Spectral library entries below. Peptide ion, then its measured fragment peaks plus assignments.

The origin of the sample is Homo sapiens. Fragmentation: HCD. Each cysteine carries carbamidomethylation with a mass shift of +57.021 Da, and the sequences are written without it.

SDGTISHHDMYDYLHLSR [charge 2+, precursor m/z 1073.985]
110.065 2
110.072 19 imm. H
112.930 2
124.224 2
136.076 3 imm. Y
175.119 13 y1+
208.477 3
225.098 5 internal-SH
260.086 4 b3+
262.150 15 y2+
275.126 5 internal-HH
343.125 16 b4-H2O+
361.134 14 b4+
375.235 17 y3+
456.208 5 b5-H2O+
477.185 5 internal-SHHD
495.265 5 y4-NH3+
512.291 29 y4+
543.235 5 b6-H2O+
548.234 4
625.375 17 y5+
670.316 19 a7+
680.298 22 b7-H2O+
698.314 28 b7+
725.330 31 y11++
776.352 5
784.846 5 y12-H2O++
788.439 80 y6+
793.863 34 y12++
804.842 5
807.380 13
808.367 5
835.364 15 b8+
837.379 33 y13++
840.459 13
841.448 8
874.473 20
893.926 8 y14++
894.410 6
903.466 16 y7+
944.435 5 y15++
950.387 30 b9+
963.953 7 y16-H2O++
972.952 92 y16++
1055.967 12
1056.478 18
1062.880 5
1064.982 39 precursor-H2O++
1066.511 17 y8+
1067.539 8
1103.541 5
1197.574 47 y9+
1312.595 74 y10+
1359.530 19 b12+
1360.527 21 b12+ iso1
1437.159 5
1449.655 100 y11+
1522.593 7 b13+
1586.706 16 y12+
1587.719 18 y12+ iso1
1635.653 12 b14+
1673.750 16 y13+
1774.681 5
1786.815 6 y14+
2027.808 5
Match confidence: 0.99

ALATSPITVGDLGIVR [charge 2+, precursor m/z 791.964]
157.134 15 a2+
171.077 7
173.093 6 internal-AT
175.120 5 y1+
183.150 9 internal-PI-CO
185.129 26 b2+
211.144 5 internal-PI
224.104 4
227.139 2
242.114 9 internal-ATS-H2O
254.151 4
256.167 15 b3+
257.163 2 y2-NH3+
260.126 2 internal-ATS
268.166 5
272.160 2
274.188 2 y2+
280.166 2 internal-SPI-H2O
286.140 1 internal-TSP
294.182 4 internal-PIT-H2O
295.141 2
298.177 4 internal-SPI
312.193 8 internal-PIT
313.152 2
325.190 1
331.163 1
337.190 1
339.203 8 b4-H2O+
355.198 6
357.215 4 b4+
363.203 1
373.209 1 internal-LATS
381.215 5
383.193 1
398.241 3
399.226 5 internal-TSPI
408.224 6
409.223 1
416.252 1 a5+
426.236 17 b5-H2O+
444.242 2 b5+
444.295 4 y4+
480.280 1
557.379 26 y5+
561.843 1
570.345 16 y11++
605.358 2
613.863 1 y12++
656.375 1
672.409 4 y6+
729.427 34 y7+
737.425 1 b8-H2O+
774.458 1
828.500 15 y8+
885.039 1
929.545 37 y9+
1042.629 10 y10+
1121.666 2 y11-H2O+
1139.683 100 y11+
1226.713 28 y12+
1317.798 2
1327.768 13 y13+
1398.800 4 y14+
1399.804 4 y14+ iso1
Match confidence: 0.99

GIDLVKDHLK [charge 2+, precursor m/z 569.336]
110.072 20 imm. H
120.073 3
120.081 59
129.102 42 y1-H2O+
129.111 3
130.086 21 y1-NH3+
133.086 18
134.993 18
136.075 6
143.107 5
143.118 100 a2+
147.113 41 y1+
157.096 3
171.113 40 b2+
175.053 5
175.118 13
177.101 5
185.164 5
195.137 3
197.129 3
199.179 4
201.123 22 internal-ID-CO
223.154 3 internal-HL-CO
228.169 3 internal-VK
229.118 18 internal-ID
233.163 11
243.135 3
251.149 17 internal-HL
253.092 5 internal-DH
260.196 17 y2+
261.159 4
286.139 76 b3+
288.201 4
305.183 3 b6-NH3++
310.172 5
320.128 3
357.249 3
366.175 4 internal-DHL
371.039 5
371.227 19 a4+
381.185 3 internal-KDH
384.717 14
385.212 10
397.254 34 y3+
399.220 18 b4+
423.259 5
425.742 6
426.768 18 y7++
439.740 18 b8++
448.274 3
453.272 3
459.256 5
466.258 3
475.273 5 y8-H2O++
476.264 11
482.280 5
484.282 27 y8++
494.271 21 y4-H2O+
495.267 3
496.285 5 b9++
498.290 5 b5+
505.284 5
505.779 3
512.278 24 y4+
522.256 4
551.316 4
551.823 5
560.332 21 precursor-H2O++
571.306 4
591.287 5
593.339 12
610.401 3
640.375 53 y5+
680.370 4
697.412 4
704.378 10
708.363 4
711.471 4
717.329 4
721.427 6 y6-H2O+
723.421 11
723.935 6
739.447 54 y6+
741.412 16 b7+
768.428 41
781.329 3
782.458 3
794.450 3
796.945 3
811.545 3
821.450 12
850.476 4 a8+
852.526 20 y7+
878.464 24 b8+
949.537 6 y8-H2O+
967.555 52 y8+
976.444 3
991.556 17 b9+
1009.568 4
1010.558 5
Match confidence: 0.99

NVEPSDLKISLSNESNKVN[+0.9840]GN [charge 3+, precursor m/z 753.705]
102.054 9 imm. E
109.274 3
119.510 2
120.080 3
125.128 2
127.087 3
129.101 14
133.061 6 y1+
141.101 6
147.203 2
151.014 2
167.238 2
169.096 9
173.054 3 y2-NH3+
180.757 3
186.123 100 a2+
187.107 3 internal-VN[+0.9840]-CO
190.081 3 y2+
190.332 2
197.091 6 b2-NH3+
201.122 6 internal-IS
202.549 2
206.652 3
214.117 77 b2+
215.100 2 internal-VN[+0.9840]
227.173 3
235.697 2
262.847 2
284.122 2
300.116 7 internal-PSD
305.104 3 y3+
315.166 5 a3+
326.133 8 b3-NH3+
334.196 2
341.217 4
343.159 28 b3+
352.688 2
385.206 4
404.175 3 y4+
410.238 10
411.150 5
413.199 7 internal-VEPS
425.709 2
428.248 9
513.337 4
523.325 5
524.231 3
532.271 5 y5+
541.286 7
639.653 3 y18+++
646.308 4 y6+
649.094 2
650.276 3
654.377 12 internal-PSDLKI
670.316 3
694.271 21
721.388 4
724.279 10
733.343 15 y7+
744.365 5 y14-NH3++
757.381 3
765.406 4
806.923 6
809.431 6 y15++
837.135 2
847.400 3
852.437 5
862.370 3 y8+
864.436 9 b16++
867.400 3
871.442 3
902.437 3
910.453 6 y17++
912.407 2
919.965 5 b17-NH3++
928.955 3
949.979 3 y18-H2O++
950.466 19 y18-NH3++
958.974 69 y18++
976.435 9 y9+
997.965 3
1006.003 3
1006.470 4
1014.492 20 y19-H2O++
1023.495 20 y19++
1036.526 3
1046.452 3
1063.458 16 y10+
1074.463 3
1078.524 5
1176.548 4 y11+
1184.597 4
1218.816 4
1220.358 3
1246.553 3 y12-NH3+
1263.573 18 y12+
1359.657 3
1376.659 6 y13+
1504.733 5 y14+
1514.814 3
Match confidence: 0.90
Also possible: NVEPSDLKISLSNESNKVNGN[+0.9840] 0.10

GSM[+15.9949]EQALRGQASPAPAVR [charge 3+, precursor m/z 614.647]
115.859 5
130.064 14
133.060 11
147.873 5
157.510 5
166.053 100
174.877 5
175.087 6
175.119 8 y1+
199.496 5
201.121 5
210.088 6
224.900 5
226.276 5
232.108 12
235.107 38
243.076 16
260.102 19
263.100 10
263.138 7
265.120 34
274.085 13 b3-H2O+
275.897 5
277.084 6 internal-M[+15.9949]E
279.133 6
282.217 5
292.096 7 b3+
305.685 21 y6++
347.135 7
367.784 5
382.760 5
421.135 9 b4+
440.554 6
442.279 22 y4+
443.264 6
445.212 6 b8++
503.258 5
513.311 16 y5+
539.294 5
545.294 9
549.221 6
555.310 26 y11++
560.945 5
564.279 12
566.630 5 y16+++
573.272 6 b11++
573.740 8
577.236 6
581.631 10
586.823 5
587.316 11
587.637 14
593.312 15 precursor-CH4SO+++
597.347 5
600.941 5
605.746 26
608.635 10 precursor-H2O+++
610.364 87 y6+
611.852 40 y12++
647.370 86 y13++
679.298 6
687.373 7
697.400 26 y7+
701.845 7
702.889 17 y14-NH3++
710.326 5
711.400 78 y14++
733.851 18
758.905 7
761.372 7
765.380 9
766.924 10 y15-H2O++
767.411 22 y15-NH3++
768.435 18 y8+
775.919 98 y15++
799.372 13
818.393 10
820.953 5
825.347 8
841.410 6
849.929 11
852.408 12
865.360 5
882.383 20
883.368 10
889.400 6
893.399 10
905.418 17
947.425 8
953.507 8 y10+
964.430 28
966.456 21
969.408 45
1010.438 7
1063.492 23
1207.569 5
1218.626 8
1232.571 9 b12+
1519.023 5
1590.056 7
Match confidence: 0.99